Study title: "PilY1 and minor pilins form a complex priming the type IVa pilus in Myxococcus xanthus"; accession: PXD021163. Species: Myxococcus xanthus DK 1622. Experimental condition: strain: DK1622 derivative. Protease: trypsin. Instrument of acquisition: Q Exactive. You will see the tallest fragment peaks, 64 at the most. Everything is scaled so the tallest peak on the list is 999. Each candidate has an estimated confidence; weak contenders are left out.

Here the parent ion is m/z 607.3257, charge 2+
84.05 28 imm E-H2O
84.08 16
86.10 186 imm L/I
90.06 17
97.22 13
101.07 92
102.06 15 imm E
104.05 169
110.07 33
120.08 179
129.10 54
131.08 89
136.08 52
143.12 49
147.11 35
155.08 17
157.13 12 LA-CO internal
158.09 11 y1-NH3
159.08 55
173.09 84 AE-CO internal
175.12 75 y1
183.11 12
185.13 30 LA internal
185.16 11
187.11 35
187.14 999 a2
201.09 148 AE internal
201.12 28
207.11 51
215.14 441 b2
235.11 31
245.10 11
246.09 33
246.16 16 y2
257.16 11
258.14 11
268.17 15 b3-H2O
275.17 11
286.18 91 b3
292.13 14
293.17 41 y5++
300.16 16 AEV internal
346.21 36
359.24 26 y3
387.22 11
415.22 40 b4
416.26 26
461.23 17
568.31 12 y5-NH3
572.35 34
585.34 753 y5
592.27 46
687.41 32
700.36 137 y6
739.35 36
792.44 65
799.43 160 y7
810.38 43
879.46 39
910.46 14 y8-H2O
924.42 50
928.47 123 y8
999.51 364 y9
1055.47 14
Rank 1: TLAEVDPEIAR
ID confidence: almost certain, 99%
Elemental formula: C52H88N14O19
Monoisotopic mass: 1212.6350 Da
Share of listed intensity explained: 71%
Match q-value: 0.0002
From protein: Serine hydroxymethyltransferase (glyA, Q1D345)
Stretches of unproven order: T1-L2, P7-E8
Looks chimeric with: SAMNAFMDAQK, charge 2, m/z 607.27; its peaks: y1 147.11, b2 159.08, y2 275.17, y3 346.21, y4 461.23, y5 592.27, y6 739.35, y7 810.38, y8 924.42, y9 1055.47